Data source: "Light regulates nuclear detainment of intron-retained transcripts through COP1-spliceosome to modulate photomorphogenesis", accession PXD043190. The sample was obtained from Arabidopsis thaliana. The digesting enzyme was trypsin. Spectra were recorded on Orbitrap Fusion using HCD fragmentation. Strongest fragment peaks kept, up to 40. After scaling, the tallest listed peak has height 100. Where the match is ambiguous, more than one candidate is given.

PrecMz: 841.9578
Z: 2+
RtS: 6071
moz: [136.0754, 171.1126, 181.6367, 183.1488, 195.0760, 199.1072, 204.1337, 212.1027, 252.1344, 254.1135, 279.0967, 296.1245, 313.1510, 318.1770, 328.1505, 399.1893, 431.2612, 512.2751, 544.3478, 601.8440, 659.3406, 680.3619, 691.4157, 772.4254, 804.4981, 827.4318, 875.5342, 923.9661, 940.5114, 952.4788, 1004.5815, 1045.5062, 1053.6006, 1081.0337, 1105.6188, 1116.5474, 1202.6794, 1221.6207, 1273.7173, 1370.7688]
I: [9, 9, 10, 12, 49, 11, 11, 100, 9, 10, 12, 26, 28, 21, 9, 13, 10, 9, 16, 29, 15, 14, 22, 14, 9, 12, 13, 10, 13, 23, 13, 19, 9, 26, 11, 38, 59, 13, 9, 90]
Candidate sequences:
1. NPTPAPTEALFLLNGK (prob. 99%)
Modified residues: none
Chemical formula: C77H123N19O23
Calculated mass: 1681.9039 Da
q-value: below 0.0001
Fragment ions:
internal PT-CO: 171.1126
b2-NH3: 195.0760
internal PT: 199.1072
y2: 204.1337
b2: 212.1027
b3-NH3: 296.1245
b3: 313.1510
y3: 318.1770
internal PTE: 328.1505
internal APTE: 399.1893
y4: 431.2612
internal PTEAL: 512.2751
y5: 544.3478
y11^2: 601.8440
internal PTEALF: 659.3406
y6: 691.4157
y7: 804.4981
y8: 875.5342
y9: 1004.5815
y10: 1105.6188
y11: 1202.6794
y12: 1273.7173
y13: 1370.7688